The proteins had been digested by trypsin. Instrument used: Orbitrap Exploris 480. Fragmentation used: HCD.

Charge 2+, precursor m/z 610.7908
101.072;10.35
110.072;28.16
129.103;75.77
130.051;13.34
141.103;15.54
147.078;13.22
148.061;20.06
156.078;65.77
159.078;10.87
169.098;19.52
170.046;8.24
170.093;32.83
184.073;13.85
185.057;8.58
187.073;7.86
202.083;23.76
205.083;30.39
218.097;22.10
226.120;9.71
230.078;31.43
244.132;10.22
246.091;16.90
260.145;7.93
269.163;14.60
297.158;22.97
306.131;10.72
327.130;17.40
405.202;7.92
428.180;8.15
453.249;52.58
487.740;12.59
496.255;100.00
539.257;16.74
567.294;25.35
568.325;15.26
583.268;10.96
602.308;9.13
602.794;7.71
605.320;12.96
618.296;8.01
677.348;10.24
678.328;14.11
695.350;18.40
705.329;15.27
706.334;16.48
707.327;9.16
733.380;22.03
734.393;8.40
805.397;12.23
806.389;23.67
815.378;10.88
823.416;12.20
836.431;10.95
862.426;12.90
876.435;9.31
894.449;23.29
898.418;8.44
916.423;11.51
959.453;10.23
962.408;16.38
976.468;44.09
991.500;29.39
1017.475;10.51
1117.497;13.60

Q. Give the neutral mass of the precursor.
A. The m/z less the proton mass (1.00728), all multiplied by 2, is 1219.567 Da.

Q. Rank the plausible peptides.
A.
* NDPAQQNPSIH: 99%

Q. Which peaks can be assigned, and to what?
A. y(1) +H (156.078), y(2) +I (269.163), y(4) +PS (453.249), y(5) +N (567.294), y(6) +Q (695.350), y(7) +Q (823.416), y(8) +A (894.449), y(9) +P (991.500), y(9)^2+ (496.255), b(2) +ND (230.078), b(3) +P (327.130), y(6)-18 (677.348), y(6)-17 (678.328), y(7)-18 (805.397), y(7)-17 (806.389), y(8)-18 (876.435), y(9)-17^2+ (487.740), a(2) (202.083), internal-PA-28 (141.103), internal-PA (169.098), internal-PAQ (297.158), internal-PAQQN (539.257), Imm-Q (101.072), Imm-H (110.072)